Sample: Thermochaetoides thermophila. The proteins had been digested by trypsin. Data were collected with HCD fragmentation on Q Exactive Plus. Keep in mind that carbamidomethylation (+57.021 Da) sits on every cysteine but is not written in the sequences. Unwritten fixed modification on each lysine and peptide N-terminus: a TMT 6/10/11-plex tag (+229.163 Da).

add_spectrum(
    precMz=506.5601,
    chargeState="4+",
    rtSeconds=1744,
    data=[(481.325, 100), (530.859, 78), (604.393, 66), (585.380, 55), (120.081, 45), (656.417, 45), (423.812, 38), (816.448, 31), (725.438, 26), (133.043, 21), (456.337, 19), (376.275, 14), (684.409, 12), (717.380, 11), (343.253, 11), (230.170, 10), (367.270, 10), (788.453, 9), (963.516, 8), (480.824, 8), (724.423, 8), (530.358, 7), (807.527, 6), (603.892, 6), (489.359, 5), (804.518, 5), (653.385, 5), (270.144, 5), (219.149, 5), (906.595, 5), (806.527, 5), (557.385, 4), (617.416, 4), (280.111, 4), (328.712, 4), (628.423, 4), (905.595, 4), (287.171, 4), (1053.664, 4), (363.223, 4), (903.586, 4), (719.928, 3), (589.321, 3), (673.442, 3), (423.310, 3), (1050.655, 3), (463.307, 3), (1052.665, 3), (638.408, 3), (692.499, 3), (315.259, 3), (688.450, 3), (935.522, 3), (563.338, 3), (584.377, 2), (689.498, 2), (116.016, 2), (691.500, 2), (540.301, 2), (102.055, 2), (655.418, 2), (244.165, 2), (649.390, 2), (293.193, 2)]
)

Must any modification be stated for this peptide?
None to report.

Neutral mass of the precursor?
2022.211 Da, i.e. (m/z − 1.00728) × 4.

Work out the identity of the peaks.
y1 +K (376.275), y2^2 +K (367.270), y3^2 +L (423.812), y4^2 +D (481.325), y5^2 +V (530.859), y6^2 +F (604.393), y7^2 +C (684.409), y8^2 +A (719.928), b1 +L (343.253), b2 +L (456.337), b3 +E (585.380), b4 +A (656.417), b5 +C (816.448), b6 +F (963.516), b4-18 (638.408), a1 (315.259), a3 (557.385), a4 (628.423), a5 (788.453), a6 (935.522), immonium E (102.055), immonium F (120.081), immonium C(cam) (133.043), cleaved tag (230.170)

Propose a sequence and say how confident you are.
LLEACFVDLKK (99%)

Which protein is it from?
Malate dehydrogenase (CTHT_0032190, G0S4Z3, Chaetomium thermophilum), residues 311 to 321.

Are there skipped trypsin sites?
Total missed: 1 (after K10).